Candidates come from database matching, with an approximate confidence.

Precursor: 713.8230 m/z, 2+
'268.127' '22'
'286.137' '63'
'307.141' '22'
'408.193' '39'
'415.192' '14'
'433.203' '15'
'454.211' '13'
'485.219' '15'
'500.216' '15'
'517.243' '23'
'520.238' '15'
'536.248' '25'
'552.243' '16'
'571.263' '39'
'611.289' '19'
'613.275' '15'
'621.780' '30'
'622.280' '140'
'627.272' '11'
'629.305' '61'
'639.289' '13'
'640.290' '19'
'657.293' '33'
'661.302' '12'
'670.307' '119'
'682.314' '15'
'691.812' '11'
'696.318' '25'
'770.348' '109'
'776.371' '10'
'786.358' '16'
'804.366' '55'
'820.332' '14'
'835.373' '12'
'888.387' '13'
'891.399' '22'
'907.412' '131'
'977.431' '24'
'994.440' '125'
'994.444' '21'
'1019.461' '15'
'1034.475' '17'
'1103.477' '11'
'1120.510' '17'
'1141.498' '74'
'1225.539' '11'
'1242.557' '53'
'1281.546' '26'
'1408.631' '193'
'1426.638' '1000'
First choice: SPTFSHFSQTC(cam)K [0.99]
Chemical formula: C62H91N17O20S
Monoisotopic mass: 1425.6347 Da
Matched intensity: 79%
Cleavages seen: 10 of 11
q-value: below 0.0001
Source protein: trypsin (LOC113041663, A0A6P6J7B0)
Position in protein: 111-122
Measured neutral mass: 1425.631 Da
Stretches of unproven order: C11-K12
Peak assignments:
268.13	b3-H2O
286.14	b3
307.14	y2
408.19	y3
415.19	b4-H2O
433.20	b4
454.21	y7²⁺
520.24	b5
536.25	y4
552.24	b10-NH3²⁺
571.26	y9²⁺
613.28	y10-NH3²⁺
621.78	y10²⁺
629.31	a6
639.29	b6-H2O
657.29	b6
661.30	y11-H2O²⁺
670.31	y11²⁺
770.35	y6
776.37	a7
786.36	b7-H2O
804.37	b7
891.40	b8
907.41	y7
977.43	y8-NH3
994.44	y8
1019.46	b9
1103.48	b10-NH3
1120.51	b10
1141.50	y9
1225.54	y10-NH3
1242.56	y10
1426.64	p

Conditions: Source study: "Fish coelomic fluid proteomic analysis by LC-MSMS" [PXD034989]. Digestion was done with trypsin. Tandem mass spectra were obtained on timsTOF Pro.